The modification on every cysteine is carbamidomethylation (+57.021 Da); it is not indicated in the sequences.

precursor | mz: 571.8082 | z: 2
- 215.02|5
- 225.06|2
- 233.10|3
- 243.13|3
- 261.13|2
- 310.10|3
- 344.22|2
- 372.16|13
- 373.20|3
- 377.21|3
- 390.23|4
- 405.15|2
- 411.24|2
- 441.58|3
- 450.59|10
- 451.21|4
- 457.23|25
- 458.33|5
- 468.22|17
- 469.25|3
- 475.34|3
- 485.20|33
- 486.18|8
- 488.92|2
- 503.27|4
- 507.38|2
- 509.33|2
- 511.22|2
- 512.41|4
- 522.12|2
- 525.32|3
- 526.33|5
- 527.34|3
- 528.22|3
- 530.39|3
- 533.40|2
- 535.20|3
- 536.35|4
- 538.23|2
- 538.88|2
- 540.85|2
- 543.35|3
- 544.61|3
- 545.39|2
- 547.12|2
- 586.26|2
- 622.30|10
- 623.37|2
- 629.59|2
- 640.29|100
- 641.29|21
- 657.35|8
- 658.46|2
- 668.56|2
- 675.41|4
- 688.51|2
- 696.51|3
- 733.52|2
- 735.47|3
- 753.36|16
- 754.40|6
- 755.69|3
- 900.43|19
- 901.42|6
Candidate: EIFIATGTYK
How sure: 98%
Formula: C54H83N11O16
Mass error: -0.1 ppm
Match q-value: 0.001
Source protein: Nucleoside phosphorylase (TCDM_03298, V5BP86)
Location: 67-76
Precursor neutral mass: 1141.602 Da
Annotation: [(640.29, "y6+"), (485.20, "b4-H2O+"), (641.29, "y6+ isotope"), (900.43, "y8+"), (468.22, "y4+"), (753.36, "y7+"), (372.16, "b3-H2O+"), (622.30, "y6-H2O+"), (450.59, "y8++"), (657.35, "b6-H2O+"), (486.18, "b4-H2O+ isotope"), (754.40, "y7+ isotope"), (901.42, "y8+ isotope"), (215.02, "a2+"), (675.41, "b6+"), (390.23, "b3+"), (503.27, "b4+"), (243.13, "b2+"), (735.47, "y7-H2O+"), (377.21, "y7++"), (475.34, "a4+"), (310.10, "y2+"), (469.25, "y4+ isotope"), (411.24, "y3+"), (225.06, "b2-H2O+"), (658.46, "b6-H2O+ isotope")]

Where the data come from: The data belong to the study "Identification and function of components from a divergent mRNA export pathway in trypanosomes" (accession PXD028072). Taxonomy: Trypanosoma cruzi Dm28c. The sample: strain: Dm28c; genotype: wild type. Peptides were produced with trypsin as the protease. Tandem mass spectra were obtained on LTQ Orbitrap XL ETD. Fragment m/z values are accurate only to about 0.5.